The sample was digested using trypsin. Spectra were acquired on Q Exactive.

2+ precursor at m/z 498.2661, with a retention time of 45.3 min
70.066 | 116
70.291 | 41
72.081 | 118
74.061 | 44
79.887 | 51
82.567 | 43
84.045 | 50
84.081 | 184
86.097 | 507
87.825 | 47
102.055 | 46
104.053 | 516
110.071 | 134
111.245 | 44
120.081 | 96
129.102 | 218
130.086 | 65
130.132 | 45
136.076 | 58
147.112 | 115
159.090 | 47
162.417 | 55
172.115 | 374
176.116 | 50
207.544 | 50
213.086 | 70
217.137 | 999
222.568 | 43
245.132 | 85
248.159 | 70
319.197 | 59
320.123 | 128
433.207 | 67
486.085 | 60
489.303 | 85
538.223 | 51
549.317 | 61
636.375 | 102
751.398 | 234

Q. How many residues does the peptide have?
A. 9 amino acid residues.

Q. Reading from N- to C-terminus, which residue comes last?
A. Lysine, symbol K.

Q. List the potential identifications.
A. MIDFGLATK
Certainty: 99%

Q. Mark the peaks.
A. 74.06 -> imm(T); 84.08 -> imm(K-NH3); 86.10 -> imm(L/I); 104.05 -> imm(M); 120.08 -> imm(F); 129.10 -> y1-H2O; 130.09 -> y1-NH3; 147.11 -> y1; 217.14 -> a2; 245.13 -> b2; 248.16 -> y2; 319.20 -> y3; 320.12 -> internal DFG; 433.21 -> internal IDFG; 489.30 -> y5; 636.38 -> y6; 751.40 -> y7

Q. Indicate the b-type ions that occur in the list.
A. b2.